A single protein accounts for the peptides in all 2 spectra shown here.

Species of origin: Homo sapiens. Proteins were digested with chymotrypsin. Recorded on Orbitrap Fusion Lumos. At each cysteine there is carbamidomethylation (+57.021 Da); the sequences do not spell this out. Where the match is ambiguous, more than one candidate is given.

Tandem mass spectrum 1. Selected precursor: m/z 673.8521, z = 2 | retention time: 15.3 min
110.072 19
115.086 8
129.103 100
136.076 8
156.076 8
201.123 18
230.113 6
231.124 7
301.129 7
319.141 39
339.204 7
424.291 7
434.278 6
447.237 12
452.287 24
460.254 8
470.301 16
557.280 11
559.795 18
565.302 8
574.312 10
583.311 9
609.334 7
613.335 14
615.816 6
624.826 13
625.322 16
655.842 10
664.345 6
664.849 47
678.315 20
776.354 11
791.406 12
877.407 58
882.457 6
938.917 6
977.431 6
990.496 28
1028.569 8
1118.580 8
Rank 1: EVKITVDDKHY
Estimated confidence: confident, 99%
Close rivals: none
What each peak is:
110.072 19 immonium H
115.086 8 n/a
129.103 100 n/a
136.076 8 immonium Y
156.076 8 n/a
201.123 18 a2
230.113 6 n/a
231.124 7 n/a
301.129 7 y2-H2O
319.141 39 y2
339.204 7 b3-H2O
424.291 7 n/a
434.278 6 n/a
447.237 12 y3
452.287 24 b4-H2O
460.254 8 n/a
470.301 16 b4
557.280 11 n/a
559.795 18 y9 2+
565.302 8 n/a
574.312 10 b10-H2O 2+
583.311 9 b10 2+
609.334 7 y10 2+
613.335 14 n/a
615.816 6 n/a
624.826 13 n/a
625.322 16 n/a
655.842 10 n/a
664.345 6 n/a
664.849 47 p-H2O 2+
678.315 20 n/a
776.354 11 y6
791.406 12 n/a
877.407 58 y7
882.457 6 b8-H2O
938.917 6 n/a
977.431 6 n/a
990.496 28 y8
1028.569 8 b9
1118.580 8 y9

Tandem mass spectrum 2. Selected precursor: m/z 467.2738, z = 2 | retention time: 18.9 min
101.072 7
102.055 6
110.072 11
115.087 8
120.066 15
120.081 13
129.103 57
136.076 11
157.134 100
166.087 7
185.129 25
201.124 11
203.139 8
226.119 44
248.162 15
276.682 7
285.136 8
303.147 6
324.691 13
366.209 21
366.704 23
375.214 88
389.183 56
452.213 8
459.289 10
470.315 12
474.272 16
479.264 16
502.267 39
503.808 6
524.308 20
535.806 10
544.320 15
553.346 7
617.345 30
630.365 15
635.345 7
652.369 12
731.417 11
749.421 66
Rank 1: ALPQYLKT
Estimated confidence: confident, 99%
Close rivals: none
What each peak is:
101.072 7 immonium Q
102.055 6 y1-H2O
110.072 11 n/a
115.087 8 n/a
120.066 15 y1
120.081 13 n/a
129.103 57 n/a
136.076 11 immonium Y
157.134 100 a2
166.087 7 n/a
185.129 25 b2
201.124 11 n/a
203.139 8 n/a
226.119 44 internal PQ
248.162 15 y2
276.682 7 n/a
285.136 8 n/a
303.147 6 n/a
324.691 13 n/a
366.209 21 y6-H2O 2+
366.704 23 y6-NH3 2+
375.214 88 y6 2+
389.183 56 internal PQY
452.213 8 n/a
459.289 10 n/a
470.315 12 n/a
474.272 16 n/a
479.264 16 n/a
502.267 39 internal LPQY
503.808 6 n/a
524.308 20 y4
535.806 10 n/a
544.320 15 n/a
553.346 7 n/a
617.345 30 n/a
630.365 15 internal PQYLK
635.345 7 y5-NH3
652.369 12 y5
731.417 11 y6-H2O
749.421 66 y6

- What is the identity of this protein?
  Alpha-S2-casein (CSN1S2, P02663, Bos taurus).

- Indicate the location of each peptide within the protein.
  EVKITVDDKHY (83-93), ALPQYLKT (190-197).

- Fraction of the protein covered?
  They account for 19 of the protein's 222 residues (9%).